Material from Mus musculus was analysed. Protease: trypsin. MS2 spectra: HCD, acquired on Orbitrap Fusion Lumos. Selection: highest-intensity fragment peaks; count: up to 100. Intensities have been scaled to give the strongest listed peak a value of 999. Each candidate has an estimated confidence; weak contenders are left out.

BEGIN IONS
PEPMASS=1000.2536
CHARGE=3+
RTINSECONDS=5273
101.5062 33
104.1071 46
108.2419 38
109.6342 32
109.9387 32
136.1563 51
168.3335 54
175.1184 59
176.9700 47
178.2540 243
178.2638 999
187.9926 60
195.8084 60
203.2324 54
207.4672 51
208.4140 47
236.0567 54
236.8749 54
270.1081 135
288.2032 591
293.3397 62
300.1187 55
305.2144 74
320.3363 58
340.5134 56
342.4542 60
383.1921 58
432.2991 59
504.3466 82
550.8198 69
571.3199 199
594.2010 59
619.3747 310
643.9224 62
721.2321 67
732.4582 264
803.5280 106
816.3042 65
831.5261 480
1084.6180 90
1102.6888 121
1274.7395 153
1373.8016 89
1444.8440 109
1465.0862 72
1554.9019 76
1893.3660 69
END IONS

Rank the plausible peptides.
AK[+304.2071]DIVPGDIVEIAVGDK[+304.2071]VPADIR
P(correct): 99%

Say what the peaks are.
175.1184 -> y1; 270.1081 -> int PGD; 288.2032 -> y2; 305.2144 -> intact tag; 383.1921 -> int PGDI; 504.3466 -> b2; 550.8198 -> b8^2+; 571.3199 -> y5; 619.3747 -> b3; 732.4582 -> b4; 803.5280 -> a5; 831.5261 -> b5; 1084.6180 -> y18^2+; 1102.6888 -> y7; 1274.7395 -> y9; 1373.8016 -> y10; 1444.8440 -> y11; 1554.9019 -> b12